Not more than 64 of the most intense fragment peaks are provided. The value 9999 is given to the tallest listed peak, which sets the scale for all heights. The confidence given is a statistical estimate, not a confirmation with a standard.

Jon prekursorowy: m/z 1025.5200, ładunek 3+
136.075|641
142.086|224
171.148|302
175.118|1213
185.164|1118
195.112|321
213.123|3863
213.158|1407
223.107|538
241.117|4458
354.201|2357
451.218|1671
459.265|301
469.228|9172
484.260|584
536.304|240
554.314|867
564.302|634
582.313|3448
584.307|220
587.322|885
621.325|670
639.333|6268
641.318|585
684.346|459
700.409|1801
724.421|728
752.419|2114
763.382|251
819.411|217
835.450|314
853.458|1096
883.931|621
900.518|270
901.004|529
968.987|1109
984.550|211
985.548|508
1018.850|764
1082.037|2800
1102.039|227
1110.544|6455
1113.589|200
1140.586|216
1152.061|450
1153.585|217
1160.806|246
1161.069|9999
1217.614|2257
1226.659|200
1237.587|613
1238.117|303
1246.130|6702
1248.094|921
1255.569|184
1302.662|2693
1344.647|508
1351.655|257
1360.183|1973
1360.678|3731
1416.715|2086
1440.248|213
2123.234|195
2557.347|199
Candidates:
1. (+42.01)-EALDLGITGPEGIEISRPEELEAEATHR	90%
Chemical formula: C131H212N36O49
Theoretical neutral mass: 3073.5204 Da
Bonds covered: 14 of 27
Protein match: Dihydropyrimidinase-related protein 5 (DPYSL5, Q9BPU6)
Protein positions: 204-231
Organism: Homo sapiens
Stretches of unproven order: E1-A2, P10-E11, G12-I13, I15-E22, A23-E24, A25-H27
Identified fragments: 175.12: y1 | 469.23: internal-PEEL | 484.26: y4 | 639.33: internal-PEGIEI | 641.32: b6 | 684.35: y6 | 819.41: y14 2+ | 883.93: y15 2+ | 968.99: y17 2+ | 1082.04: y19 2+ | 1102.04: y20-NH3 2+ | 1110.54: y20 2+ | 1152.06: y21-H2O 2+ | 1161.07: y21 2+ | 1217.61: y22 2+ | 1237.59: y23-NH3 2+ | 1246.13: y23 2+ | 1302.66: y24 2+ | 1351.66: y25-NH3 2+ | 1360.18: y25 2+ | 1360.68: y25 2+ isotope | 1416.72: y26 2+

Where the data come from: Material from Homo sapiens was analysed. Digestion of the proteins employed trypsin. The method of fragmentation was HCD.